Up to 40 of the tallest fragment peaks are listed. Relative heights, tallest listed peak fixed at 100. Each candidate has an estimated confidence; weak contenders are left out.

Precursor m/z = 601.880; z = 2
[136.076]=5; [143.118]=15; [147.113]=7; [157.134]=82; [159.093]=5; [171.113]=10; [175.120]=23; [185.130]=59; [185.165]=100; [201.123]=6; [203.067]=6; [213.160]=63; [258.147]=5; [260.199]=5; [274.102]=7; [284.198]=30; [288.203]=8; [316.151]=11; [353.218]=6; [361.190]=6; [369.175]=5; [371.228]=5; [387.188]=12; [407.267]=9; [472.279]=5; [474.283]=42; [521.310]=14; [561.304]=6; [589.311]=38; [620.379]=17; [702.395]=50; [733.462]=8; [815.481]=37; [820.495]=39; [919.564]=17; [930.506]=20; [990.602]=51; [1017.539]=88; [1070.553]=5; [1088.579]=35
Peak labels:
mz,ion
185.165,a2
213.160,b2
990.602,y9
820.495,y7
284.198,b3
620.379,y5
919.564,y8
521.310,y4
407.267,y3
733.462,y6
147.113,y1
361.190,VNF internal
260.199,y2
258.147,AVS internal
371.228,AVSI internal
Plausible peptides:
1) IVAVSIVNFLK, confident
Modifications: none; Elemental formula: C58H99N13O14; Share of listed intensity explained: 39%; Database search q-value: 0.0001; Protein match: SGTA homodimerisation domain-containing protein (A0A8R2DLT3); Location: 7-17; Taxon: Bombyx mori; Neutral mass: 1201.745 Da; Residues whose order the peaks leave open: I1-V2
Likely also present: LASDLLDWIR (2+), giving y1 175.120, b2 185.130, y2 288.203, b4 387.188, y3 474.283, y4 589.311, y5 702.395, y6 815.481, y7 930.506, y8 1017.539, y9 1088.579

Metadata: The biological material was derived from Bombyx mori. Sample conditions: material: whole animal; time: pupa, day 3 post-pupation; stage: pupa. The digest was prepared with trypsin. Data were collected with HCD fragmentation on Orbitrap Exploris 480.